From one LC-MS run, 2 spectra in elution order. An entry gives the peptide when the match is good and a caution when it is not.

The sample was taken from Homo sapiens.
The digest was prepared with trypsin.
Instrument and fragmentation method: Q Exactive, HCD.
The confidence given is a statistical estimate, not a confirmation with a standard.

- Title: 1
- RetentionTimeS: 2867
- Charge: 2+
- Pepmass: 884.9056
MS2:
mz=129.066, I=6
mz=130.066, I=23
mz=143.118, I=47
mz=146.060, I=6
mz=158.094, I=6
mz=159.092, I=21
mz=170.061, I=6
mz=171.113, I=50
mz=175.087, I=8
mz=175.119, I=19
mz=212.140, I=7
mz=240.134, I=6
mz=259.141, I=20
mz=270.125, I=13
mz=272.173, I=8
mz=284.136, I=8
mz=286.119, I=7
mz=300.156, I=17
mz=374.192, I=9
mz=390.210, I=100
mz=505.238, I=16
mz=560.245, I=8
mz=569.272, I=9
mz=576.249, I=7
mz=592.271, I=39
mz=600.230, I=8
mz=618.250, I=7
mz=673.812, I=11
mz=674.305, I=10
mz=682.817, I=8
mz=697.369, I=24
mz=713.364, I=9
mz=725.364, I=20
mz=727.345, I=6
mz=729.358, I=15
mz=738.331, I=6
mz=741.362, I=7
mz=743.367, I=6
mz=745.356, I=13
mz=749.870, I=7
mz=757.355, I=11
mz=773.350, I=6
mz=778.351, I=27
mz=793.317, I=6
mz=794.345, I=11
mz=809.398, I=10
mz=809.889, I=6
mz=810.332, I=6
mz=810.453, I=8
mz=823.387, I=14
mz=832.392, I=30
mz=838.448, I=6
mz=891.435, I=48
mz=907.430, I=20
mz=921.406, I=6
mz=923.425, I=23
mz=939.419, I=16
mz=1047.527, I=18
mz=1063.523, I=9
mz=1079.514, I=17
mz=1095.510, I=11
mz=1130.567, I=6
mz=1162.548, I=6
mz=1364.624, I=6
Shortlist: no reliable match

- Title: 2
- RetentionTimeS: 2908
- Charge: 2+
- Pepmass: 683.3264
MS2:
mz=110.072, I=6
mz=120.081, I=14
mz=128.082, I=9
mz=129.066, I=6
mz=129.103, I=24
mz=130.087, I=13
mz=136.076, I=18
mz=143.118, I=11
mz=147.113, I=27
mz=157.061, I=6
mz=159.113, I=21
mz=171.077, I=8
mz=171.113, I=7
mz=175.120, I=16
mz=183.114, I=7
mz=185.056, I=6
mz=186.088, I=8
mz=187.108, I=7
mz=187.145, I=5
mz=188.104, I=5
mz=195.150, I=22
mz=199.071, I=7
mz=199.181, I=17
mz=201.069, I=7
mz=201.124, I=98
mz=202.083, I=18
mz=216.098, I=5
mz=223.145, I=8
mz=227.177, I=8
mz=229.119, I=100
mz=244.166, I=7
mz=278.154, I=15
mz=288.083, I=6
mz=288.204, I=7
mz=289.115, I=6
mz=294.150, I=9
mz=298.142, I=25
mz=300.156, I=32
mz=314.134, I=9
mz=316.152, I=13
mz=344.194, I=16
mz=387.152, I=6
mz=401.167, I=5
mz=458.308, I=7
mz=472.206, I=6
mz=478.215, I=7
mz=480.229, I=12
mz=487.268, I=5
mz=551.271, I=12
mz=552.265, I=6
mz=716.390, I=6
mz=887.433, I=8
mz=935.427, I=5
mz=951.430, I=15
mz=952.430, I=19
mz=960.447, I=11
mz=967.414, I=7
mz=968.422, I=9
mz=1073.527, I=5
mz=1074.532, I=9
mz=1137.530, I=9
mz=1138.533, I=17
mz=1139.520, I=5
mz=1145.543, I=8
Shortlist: none found